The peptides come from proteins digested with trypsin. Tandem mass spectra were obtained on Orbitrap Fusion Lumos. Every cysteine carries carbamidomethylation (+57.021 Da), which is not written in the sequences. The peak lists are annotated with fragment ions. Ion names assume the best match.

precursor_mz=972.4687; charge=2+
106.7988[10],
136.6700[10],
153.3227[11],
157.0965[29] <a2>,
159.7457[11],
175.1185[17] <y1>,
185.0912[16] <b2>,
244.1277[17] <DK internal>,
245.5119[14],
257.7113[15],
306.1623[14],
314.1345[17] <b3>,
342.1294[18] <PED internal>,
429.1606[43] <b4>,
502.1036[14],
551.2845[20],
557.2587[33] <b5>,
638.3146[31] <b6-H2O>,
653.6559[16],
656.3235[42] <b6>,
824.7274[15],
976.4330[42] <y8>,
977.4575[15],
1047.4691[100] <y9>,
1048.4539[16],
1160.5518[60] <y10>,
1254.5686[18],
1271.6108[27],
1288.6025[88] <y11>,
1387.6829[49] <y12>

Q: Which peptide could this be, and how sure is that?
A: SPEDKVQIAANEETQER
Confidence: 99%
Alternative assignments: none

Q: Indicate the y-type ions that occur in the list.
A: y1, y8, y9, y10, y11 and y12.

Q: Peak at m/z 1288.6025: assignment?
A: The ion y11 accounts for m/z 1288.6025: the last 11 residues (QIAANEETQER), charge 1+.

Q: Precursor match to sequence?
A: Theoretical m/z 972.4689; mass error -0.2 ppm.

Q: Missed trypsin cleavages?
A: 1 altogether: after K5.